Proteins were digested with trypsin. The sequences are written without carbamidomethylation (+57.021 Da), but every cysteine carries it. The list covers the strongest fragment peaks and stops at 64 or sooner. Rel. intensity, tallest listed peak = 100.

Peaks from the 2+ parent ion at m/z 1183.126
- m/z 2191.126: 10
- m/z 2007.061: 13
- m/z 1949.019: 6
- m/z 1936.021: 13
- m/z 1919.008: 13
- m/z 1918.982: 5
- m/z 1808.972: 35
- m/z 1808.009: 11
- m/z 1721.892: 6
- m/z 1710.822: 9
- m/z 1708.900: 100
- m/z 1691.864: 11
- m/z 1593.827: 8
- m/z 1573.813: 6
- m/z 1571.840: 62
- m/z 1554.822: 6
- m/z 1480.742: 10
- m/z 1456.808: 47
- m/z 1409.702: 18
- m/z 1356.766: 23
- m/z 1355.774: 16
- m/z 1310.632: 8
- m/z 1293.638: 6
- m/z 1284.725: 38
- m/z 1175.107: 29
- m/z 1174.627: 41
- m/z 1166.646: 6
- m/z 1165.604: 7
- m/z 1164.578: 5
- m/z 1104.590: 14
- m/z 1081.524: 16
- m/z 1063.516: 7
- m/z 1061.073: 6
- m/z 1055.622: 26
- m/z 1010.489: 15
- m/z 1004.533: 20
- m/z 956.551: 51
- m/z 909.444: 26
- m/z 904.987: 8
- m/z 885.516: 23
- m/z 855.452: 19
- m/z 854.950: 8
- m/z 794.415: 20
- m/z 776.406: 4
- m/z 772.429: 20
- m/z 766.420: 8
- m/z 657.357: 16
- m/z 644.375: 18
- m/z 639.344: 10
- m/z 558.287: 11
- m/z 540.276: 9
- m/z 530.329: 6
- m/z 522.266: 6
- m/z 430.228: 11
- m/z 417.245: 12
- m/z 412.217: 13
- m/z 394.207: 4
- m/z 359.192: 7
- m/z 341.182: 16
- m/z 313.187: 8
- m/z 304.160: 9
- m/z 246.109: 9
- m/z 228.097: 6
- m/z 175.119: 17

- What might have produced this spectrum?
  SASIAQVHDTATQVALQNIIER (99%)

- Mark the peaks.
  175.12 (y1); 228.10 (b3-H2O); 246.11 (b3); 304.16 (y2); 313.19 (int(IAQ)); 341.18 (b4-H2O); 359.19 (b4); 412.22 (b5-H2O); 417.25 (y3); 430.23 (b5); 530.33 (y4); 540.28 (b6-H2O); 558.29 (b6); 639.34 (b7-H2O); 644.38 (y5); 657.36 (b7); 766.42 (a8); 772.43 (y6); 776.41 (b8-H2O); 794.42 (b8); 854.95 (y15(2+)); 885.52 (y7); 909.44 (b9); 956.55 (y8); 1010.49 (b10); 1055.62 (y9); 1063.52 (b11-H2O); 1081.52 (b11); 1166.65 (y10-NH3); 1284.73 (y11); 1310.63 (b13); 1355.77 (y12); 1409.70 (b14); 1456.81 (y13); 1480.74 (b15); 1554.82 (y14-NH3); 1571.84 (y14); 1593.83 (b16); 1691.86 (y15-NH3); 1708.90 (y15); 1721.89 (b17); 1919.01 (y17-NH3); 1936.02 (y17); 1949.02 (b19); 2007.06 (y18); 2191.13 (b21)

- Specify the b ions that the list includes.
  b3, b4, b5, b6, b7, b8, b9, b10, b11, b13, b14, b15, b16, b17, b19 and b21.